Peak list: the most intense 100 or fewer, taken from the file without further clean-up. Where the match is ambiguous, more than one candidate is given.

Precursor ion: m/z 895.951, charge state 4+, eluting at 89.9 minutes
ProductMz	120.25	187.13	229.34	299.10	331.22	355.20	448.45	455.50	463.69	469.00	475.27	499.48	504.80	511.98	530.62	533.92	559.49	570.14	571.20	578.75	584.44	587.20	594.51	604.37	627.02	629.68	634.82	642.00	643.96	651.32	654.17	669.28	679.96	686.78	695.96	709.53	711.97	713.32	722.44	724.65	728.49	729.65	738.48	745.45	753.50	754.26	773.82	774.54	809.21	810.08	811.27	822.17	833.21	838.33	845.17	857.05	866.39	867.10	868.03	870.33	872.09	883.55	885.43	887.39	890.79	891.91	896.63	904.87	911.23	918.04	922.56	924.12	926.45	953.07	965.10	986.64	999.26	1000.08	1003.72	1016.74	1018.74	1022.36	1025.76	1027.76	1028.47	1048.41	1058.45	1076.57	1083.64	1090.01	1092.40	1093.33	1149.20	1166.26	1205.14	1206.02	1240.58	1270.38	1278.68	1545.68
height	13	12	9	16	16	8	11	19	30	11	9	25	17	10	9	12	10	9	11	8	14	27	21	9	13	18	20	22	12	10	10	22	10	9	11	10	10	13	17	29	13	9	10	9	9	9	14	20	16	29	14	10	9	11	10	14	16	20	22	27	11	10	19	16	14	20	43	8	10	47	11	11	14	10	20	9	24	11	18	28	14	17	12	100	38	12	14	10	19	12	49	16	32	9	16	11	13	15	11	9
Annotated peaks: y19(2+) 1027.76; y20(2+) 1092.40; b8(2+) 463.69; y18(2+) 999.26; b6 669.28; y16(2+) 867.10; y2 331.22; y22(2+) 1205.14; b8 926.45; immonium F 120.25; a2 187.13; y23(2+) 1278.68; y12(2+) 695.96; b6-H2O 651.32
Sequence: TIKDNPQEVFLIEGYTDAVGSDIDNLSLSDRR
How sure: 0.99
Alternative assignments: none found
Mods: none; Theoretical neutral mass: 3579.7693 Da; Explained intensity: 21%; Cleavages seen: 10 of 31; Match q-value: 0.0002; Observed mass: 3579.775 Da; Order taken from the database: T1-P6, Q7-E8, Y15-T16, D17-G20, S21-D30

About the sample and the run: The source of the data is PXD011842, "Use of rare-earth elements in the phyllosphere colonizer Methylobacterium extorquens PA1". Organism of origin: Methylorubrum extorquens PA1. Recorded for this sample: strain: PA1; material: bacterial cells; setting: in planta (Arabidopsis thaliana phyllosphere). Enzymatic digestion was performed using trypsin. Fragmentation by HCD; spectra measured on Orbitrap Fusion. Fragments were measured at unit resolution, so match them within 0.5 m/z.